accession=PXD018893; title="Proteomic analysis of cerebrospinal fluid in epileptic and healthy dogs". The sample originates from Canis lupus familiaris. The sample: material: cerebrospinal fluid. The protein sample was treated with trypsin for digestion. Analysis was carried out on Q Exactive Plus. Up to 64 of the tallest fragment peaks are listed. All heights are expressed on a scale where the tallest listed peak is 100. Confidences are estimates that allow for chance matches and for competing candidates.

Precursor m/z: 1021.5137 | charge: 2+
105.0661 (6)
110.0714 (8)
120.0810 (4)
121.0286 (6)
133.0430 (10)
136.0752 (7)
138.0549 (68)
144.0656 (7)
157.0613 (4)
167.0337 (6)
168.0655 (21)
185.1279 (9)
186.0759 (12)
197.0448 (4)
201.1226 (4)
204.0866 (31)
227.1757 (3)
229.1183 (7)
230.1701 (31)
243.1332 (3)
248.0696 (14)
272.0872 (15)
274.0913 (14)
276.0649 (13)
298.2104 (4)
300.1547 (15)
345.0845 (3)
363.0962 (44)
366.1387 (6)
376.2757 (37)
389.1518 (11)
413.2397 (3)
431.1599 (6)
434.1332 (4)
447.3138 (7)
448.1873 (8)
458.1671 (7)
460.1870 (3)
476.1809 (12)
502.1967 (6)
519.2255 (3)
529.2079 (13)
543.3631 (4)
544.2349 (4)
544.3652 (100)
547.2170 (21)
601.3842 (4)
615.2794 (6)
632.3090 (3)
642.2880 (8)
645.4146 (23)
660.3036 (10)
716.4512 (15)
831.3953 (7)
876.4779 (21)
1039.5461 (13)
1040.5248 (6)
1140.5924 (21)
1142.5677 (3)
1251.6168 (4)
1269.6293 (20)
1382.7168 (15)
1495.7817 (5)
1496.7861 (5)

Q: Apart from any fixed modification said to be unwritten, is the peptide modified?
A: Affirmative: carbamidomethylation on C2, carbamidomethylation on C11 and a TMT 6/10/11-plex tag on K16.

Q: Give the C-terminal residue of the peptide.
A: Lysine, symbol K.

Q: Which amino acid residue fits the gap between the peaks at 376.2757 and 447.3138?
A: That is a gap of 71.0381, so it matches alanine (A) (residue mass 71.0371).

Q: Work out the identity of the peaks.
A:
376.2757 y1 +K[+229.1629]
447.3138 y2 +A
544.3652 y3 +P
645.4146 y4 +T
716.4512 y5 +A
876.4779 y6 +C[+57.0215]
1039.5461 y7 +Y
1140.5924 y8 +T
1269.6293 y9 +E
1382.7168 y10 +L
248.0696 b2 +SC[+57.0215]
363.0962 b3 +D
476.1809 b4 +L
547.2170 b5 +A
660.3036 b6 +L
1251.6168 y9-H2O
345.0845 b3-H2O
458.1671 b4-H2O
529.2079 b5-H2O
642.2880 b6-H2O
448.1873 a4
519.2255 a5
632.3090 a6
185.1279 int LA
201.1226 int DL-CO
227.1757 int LL
229.1183 int DL
243.1332 int LE
276.0649 int C[+57.0215]D
298.2104 int LAL
300.1547 int DLA
389.1518 int C[+57.0215]DL
413.2397 int DLAL
460.1870 int C[+57.0215]DLA
133.0430 imm. C(cam)
136.0752 imm. Y
230.1701 tag ion

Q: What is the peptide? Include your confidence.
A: SC[+57.0215]DLALLETYC[+57.0215]ATPAK[+229.1629], probability 0.99

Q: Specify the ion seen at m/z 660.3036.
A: That's b6 at m/z 660.3036, in other words the first 6 residues (SCDLAL), charge 1+.

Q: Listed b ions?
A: b2, b3, b4, b5 and b6.

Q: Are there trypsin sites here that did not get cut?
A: Missed sites: 0.

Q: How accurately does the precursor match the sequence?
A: Against the calculated m/z of 1021.5104, the error is +3.2 ppm.